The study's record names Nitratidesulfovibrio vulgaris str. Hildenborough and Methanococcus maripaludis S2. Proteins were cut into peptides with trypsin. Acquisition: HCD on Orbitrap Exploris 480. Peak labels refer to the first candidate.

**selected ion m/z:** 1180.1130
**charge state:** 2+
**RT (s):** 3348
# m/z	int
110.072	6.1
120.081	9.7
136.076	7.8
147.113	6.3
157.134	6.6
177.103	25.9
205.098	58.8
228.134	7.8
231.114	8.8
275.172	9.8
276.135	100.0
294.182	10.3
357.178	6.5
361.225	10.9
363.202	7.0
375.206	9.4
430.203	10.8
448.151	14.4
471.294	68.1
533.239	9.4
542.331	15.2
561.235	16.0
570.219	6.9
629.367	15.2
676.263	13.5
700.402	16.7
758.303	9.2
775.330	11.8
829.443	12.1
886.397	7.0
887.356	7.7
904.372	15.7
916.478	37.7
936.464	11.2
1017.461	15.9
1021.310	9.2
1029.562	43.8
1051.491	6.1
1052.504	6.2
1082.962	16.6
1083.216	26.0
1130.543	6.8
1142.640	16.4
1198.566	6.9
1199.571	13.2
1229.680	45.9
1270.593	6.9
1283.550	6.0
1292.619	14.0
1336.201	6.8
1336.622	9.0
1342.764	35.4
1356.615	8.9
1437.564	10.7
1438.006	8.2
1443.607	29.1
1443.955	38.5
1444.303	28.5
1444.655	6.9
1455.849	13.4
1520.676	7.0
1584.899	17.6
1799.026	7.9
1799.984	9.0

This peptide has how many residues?
Peptide length = 23 residues.

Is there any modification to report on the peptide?
Negative.

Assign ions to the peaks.
147.113 y1; 275.172 y3; 471.294 y5; 542.331 y6; 629.367 y7; 700.402 y8; 829.443 y9; 916.478 y10; 1029.562 y11; 1142.640 y12; 1229.680 y13; 1342.764 y14; 1455.849 y15; 1584.899 y16; 448.151 b4; 561.235 b5; 676.263 b6; 775.330 b7; 904.372 b8; 1017.461 b9; 1130.543 b10; 758.303 b7-NH3; 887.356 b8-NH3; 1199.571 b11-H2O; 533.239 a5; 228.134 int. NI

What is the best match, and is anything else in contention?
MDSNIDVEILSILSEASAPVGAK [very strong]

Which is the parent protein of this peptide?
Global nitrogen regulator NrpR (nrpR, Q6LZL7, Methanococcus maripaludis), residues 1 to 23.

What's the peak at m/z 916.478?
The signal at m/z 916.478 is annotated y10: the last 10 residues (SEASAPVGAK), charge 1+.

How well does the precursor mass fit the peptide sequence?
Error in ppm: +5.3 (calculated m/z 1180.1067).